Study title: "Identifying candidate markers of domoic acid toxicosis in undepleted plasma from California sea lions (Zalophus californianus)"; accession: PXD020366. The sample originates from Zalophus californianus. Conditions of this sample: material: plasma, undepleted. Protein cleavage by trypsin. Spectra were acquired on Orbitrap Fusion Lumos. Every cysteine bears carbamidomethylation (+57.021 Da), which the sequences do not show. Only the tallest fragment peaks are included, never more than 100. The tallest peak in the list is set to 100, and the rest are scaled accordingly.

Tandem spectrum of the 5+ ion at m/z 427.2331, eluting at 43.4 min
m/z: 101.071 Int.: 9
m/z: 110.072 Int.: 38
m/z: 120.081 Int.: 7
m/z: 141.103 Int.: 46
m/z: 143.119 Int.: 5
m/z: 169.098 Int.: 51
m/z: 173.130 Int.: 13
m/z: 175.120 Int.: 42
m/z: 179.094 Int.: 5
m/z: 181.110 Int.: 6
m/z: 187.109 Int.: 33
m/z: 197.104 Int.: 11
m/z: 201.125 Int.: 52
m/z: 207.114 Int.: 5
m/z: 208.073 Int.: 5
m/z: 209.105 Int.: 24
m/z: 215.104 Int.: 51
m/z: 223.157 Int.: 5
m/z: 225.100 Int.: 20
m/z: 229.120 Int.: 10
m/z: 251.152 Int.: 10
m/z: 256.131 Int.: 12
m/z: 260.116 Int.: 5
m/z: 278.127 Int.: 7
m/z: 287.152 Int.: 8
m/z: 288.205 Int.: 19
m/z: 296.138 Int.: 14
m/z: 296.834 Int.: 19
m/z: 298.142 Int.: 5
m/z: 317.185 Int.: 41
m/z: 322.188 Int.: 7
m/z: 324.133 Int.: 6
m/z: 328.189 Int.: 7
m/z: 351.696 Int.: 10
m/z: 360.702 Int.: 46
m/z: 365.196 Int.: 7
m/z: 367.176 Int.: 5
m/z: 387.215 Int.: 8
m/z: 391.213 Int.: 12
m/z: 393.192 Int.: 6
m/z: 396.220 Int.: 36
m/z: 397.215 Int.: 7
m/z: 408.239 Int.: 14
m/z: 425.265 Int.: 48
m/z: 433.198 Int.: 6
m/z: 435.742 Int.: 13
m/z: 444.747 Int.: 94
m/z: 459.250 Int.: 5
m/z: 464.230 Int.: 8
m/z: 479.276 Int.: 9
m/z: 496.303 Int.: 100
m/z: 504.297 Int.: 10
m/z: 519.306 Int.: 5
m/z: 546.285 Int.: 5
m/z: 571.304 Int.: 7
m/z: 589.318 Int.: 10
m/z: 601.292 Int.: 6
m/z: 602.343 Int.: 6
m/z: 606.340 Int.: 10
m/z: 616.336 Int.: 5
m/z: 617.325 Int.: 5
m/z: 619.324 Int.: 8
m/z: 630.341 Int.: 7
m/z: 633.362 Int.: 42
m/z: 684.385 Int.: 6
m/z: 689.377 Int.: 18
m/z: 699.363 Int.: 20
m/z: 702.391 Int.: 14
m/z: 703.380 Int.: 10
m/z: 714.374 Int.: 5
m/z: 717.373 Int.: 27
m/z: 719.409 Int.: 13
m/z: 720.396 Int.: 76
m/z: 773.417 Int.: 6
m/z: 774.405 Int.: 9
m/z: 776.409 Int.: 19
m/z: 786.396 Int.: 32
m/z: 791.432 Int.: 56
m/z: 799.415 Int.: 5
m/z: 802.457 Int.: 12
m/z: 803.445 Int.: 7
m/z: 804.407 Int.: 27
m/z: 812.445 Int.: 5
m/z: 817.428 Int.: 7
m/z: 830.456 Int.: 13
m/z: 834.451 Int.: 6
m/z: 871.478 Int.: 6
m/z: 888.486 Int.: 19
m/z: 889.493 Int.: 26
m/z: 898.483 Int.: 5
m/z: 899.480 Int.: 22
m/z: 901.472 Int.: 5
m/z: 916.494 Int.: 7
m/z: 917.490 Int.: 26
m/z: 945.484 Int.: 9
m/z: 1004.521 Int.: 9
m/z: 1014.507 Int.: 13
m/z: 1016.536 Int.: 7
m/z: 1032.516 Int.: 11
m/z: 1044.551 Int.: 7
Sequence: VDLSFRPTQSLPASHAHLR, almost certain, 99%
Calculated monoisotopic mass: 2131.1287 Da | Matched intensity: 73% | Bond coverage: 12 of 18 | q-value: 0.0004 | Source protein: Alpha-2-macroglobulin (LOC113922167, A0A6J2D0A8) | Location: 568-586 | Taxon: Zalophus californianus | Residues the ladder does not order: V1-D2, S4-T8, S10-L11
Fragment matches: [(101.07, "Imm-Q"), (110.07, "Imm-H"), (120.08, "Imm-F"), (141.10, "internal PA-CO"), (169.10, "internal PA"), (173.13, "internal LS-CO"), (175.12, "y1"), (181.11, "internal HA-CO"), (187.11, "a2"), (197.10, "internal SH-CO"), (201.13, "internal LS"), (209.11, "internal HA"), (215.10, "b2"), (223.16, "internal HL-CO"), (225.10, "internal SH"), (229.12, "internal DL"), (251.15, "internal HL"), (256.13, "internal PAS"), (278.13, "internal ASH-H2O"), (288.21, "y2"), (296.14, "internal ASH"), (296.83, "y8^3+"), (317.19, "y5^2+"), (322.19, "internal AHL"), (328.19, "b3"), (351.70, "y6-H2O^2+"), (360.70, "y6^2+"), (367.18, "internal ASHA"), (387.22, "y7-H2O^2+"), (391.21, "internal SFR"), (393.19, "internal PASH"), (396.22, "y7^2+"), (397.22, "b4-H2O"), (408.24, "y3-NH3"), (425.27, "y3"), (433.20, "internal SHAH"), (435.74, "y8-H2O^2+"), (444.75, "y8^2+"), (459.25, "internal HAHL"), (464.23, "internal PASHA"), (479.28, "y4-NH3"), (496.30, "y4"), (504.30, "internal LSFR"), (546.29, "b15^3+"), (601.29, "internal PASHAH"), (616.34, "y5-NH3"), (633.36, "y5"), (702.39, "y6-H2O"), (720.40, "y6"), (773.42, "y7-H2O"), (774.41, "y7-NH3"), (791.43, "y7"), (888.49, "y8"), (898.48, "b8-H2O"), (916.49, "b8"), (1044.55, "b9")]